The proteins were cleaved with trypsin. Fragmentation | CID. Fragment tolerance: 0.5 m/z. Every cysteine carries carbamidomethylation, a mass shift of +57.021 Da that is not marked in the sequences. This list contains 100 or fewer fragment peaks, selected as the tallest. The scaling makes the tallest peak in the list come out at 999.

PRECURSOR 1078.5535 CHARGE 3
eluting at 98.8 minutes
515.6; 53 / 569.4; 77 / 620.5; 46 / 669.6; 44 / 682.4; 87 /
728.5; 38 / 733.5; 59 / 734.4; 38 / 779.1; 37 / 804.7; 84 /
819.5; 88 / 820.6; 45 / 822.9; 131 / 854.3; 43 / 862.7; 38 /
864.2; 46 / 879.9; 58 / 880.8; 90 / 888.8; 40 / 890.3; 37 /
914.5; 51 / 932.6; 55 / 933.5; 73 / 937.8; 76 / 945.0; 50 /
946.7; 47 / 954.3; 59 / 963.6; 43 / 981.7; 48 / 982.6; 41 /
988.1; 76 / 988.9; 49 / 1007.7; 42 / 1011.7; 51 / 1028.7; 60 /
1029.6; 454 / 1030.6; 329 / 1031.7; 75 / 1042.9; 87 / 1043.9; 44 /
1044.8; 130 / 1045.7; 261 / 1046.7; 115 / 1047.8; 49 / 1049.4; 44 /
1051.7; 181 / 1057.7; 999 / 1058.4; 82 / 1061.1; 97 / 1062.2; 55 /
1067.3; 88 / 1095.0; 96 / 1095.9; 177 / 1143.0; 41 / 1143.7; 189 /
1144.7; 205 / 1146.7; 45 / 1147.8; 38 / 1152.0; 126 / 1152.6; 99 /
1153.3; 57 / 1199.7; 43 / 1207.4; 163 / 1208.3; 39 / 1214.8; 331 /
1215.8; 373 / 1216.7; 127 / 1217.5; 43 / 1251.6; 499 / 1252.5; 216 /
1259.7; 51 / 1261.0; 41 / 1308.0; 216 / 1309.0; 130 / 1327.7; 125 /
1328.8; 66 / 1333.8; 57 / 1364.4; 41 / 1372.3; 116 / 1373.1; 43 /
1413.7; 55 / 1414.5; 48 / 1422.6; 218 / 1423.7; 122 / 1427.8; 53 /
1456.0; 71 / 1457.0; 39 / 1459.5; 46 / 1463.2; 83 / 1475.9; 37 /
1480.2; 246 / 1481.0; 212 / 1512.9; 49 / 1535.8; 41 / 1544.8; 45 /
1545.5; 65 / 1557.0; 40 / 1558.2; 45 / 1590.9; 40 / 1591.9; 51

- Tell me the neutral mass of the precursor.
  In daltons, 3232.639, from (m/z − 1.00728) × 3.

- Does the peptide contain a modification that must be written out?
  Yes, this peptide carries oxidation on M1.

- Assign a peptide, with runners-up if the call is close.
  M(ox)KDTQLAQITLTDDSTGAIANPIHLSTAYK (0.99)

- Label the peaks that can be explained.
  569.4 (y5+), 682.4 (y6+), 819.5 (y7+), 1029.6 (y9+), 1143.7 (y10+), 1214.8 (y11+), 1327.7 (y12+), 1456.0 (y14+), 1557.0 (y15+), 779.1 (y15++), 822.9 (y16++), 988.1 (y19++), 1044.8 (y20++), 1215.8 (y23++), 1251.6 (y24++), 1308.0 (y25++), 1422.6 (y27++), 1480.2 (y28++), 620.5 (b5+), 733.5 (b6+), 1045.7 (b9+), 1146.7 (b10+), 1259.7 (b11+), 1475.9 (b13+), 1590.9 (b14+), 1463.2 (b28++), 1011.7 (y9-H2O+), 1152.0 (y22++ or b22++), 820.6 (y7+ M+1), 1030.6 (y9+ M+1), 1046.7 (b9+ M+1), 1147.8 (b10+ M+1), 1328.8 (y12+ M+1), 1457.0 (y14+ M+1)

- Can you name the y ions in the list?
  y5, y6, y7, y9, y10, y11, y12, y14, y15, y16, y19, y20, y23, y24, y25, y27 and y28.

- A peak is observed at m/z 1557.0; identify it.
  m/z 1557.0 is labelled y15+, which refers to the last 15 residues (TGAIANPIHLSTAYK), charge 1+.

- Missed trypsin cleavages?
  The enzyme failed to cut after K2, giving a count of 1.

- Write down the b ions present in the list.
  b5, b6, b9, b10, b11, b13, b14 and b28.